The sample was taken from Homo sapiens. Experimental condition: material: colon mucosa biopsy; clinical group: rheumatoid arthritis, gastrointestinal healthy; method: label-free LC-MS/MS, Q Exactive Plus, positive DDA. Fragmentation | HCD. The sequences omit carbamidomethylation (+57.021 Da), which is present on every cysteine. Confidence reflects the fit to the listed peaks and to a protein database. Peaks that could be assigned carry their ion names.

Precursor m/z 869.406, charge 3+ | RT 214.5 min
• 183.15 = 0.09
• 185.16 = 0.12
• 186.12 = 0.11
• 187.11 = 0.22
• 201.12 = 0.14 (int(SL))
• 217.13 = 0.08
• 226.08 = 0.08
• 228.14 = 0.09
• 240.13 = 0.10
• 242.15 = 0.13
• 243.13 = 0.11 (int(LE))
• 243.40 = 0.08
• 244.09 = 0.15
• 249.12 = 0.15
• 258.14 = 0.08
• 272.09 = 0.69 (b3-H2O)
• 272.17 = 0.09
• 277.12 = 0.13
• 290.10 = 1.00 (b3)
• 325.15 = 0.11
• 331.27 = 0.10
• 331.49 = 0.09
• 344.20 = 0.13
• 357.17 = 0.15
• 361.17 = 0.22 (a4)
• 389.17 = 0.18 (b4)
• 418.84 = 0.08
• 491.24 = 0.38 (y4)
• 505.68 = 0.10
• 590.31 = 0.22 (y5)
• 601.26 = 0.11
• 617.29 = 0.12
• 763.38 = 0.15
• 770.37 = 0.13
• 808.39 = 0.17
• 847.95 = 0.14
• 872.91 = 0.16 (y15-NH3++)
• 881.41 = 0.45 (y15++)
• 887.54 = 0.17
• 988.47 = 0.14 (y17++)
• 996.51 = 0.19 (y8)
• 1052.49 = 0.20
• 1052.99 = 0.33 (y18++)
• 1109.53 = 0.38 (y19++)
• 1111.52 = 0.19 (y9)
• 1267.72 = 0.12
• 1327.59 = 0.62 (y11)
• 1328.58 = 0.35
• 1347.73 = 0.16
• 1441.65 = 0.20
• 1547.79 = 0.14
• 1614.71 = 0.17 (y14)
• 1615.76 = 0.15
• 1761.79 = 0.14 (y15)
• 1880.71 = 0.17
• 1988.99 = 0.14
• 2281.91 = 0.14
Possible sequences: {"SSDVLEN[+0.9840]VFSSLTDDKYDVAMNR": "75%", "SSDVLENVFSSLTDDKYDVAMNR with an M+1 precursor": "20%"}
Deamidation and a 13C precursor both add about 1 Da.
Protein match: Golgi phosphoprotein 3-like (GOLPH3L, Q9H4A5)
Taxon: Homo sapiens